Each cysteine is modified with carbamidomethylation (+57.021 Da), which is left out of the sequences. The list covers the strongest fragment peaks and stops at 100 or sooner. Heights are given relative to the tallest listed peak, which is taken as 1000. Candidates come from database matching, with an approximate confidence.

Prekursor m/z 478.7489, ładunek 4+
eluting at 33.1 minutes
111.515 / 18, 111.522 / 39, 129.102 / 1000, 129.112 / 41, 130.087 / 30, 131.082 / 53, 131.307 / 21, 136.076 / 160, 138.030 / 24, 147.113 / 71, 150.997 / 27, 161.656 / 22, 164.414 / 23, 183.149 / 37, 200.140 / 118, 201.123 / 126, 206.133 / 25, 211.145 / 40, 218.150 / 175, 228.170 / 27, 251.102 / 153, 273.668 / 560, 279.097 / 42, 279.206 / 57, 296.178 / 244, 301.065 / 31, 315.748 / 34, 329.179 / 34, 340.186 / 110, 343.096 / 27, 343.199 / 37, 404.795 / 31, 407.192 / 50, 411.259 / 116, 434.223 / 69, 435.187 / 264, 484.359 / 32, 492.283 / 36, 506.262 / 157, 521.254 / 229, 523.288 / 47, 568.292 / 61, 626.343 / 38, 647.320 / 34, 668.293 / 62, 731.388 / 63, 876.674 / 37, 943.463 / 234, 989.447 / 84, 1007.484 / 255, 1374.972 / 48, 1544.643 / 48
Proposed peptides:
* VKDYISAKPLEM[Oxidation]SSEAK | secure, 99%
Modifications: oxidation on M12; Theoretical neutral mass: 1910.9659 Da; Explained intensity: 54%; Protein: StAR-related lipid transfer protein 7, mitochondrial (STARD7, Q9NQZ5); Protein's organism: Homo sapiens; Precursor neutral mass: 1910.966 Da; Order not fixed by the main ion series: V1-K2, S6-A7, P9-E11, S14-E15
Assignments: y_1 (147.113); y_2 (218.150); y_4 (434.223); y_5 (521.254); y_6 (668.293); y_9 (1007.484); y_10++ (568.292); y_12++ (647.320); b_2 (228.170); b_3 (343.199); b_4 (506.262); y_1-H2O (129.102); y_1-NH3 (130.087); y_2-H2O (200.140); y_2-NH3 (201.123); y_3-H2O (329.179); y_9-H2O (989.447); b_2-NH3 (211.145); internal-PLE (340.186); internal-KDY (407.192); immonium Y (136.076)

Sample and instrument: The sample was sourced from Homo sapiens. Protein digestion was performed with trypsin. Ion dissociation was performed by HCD.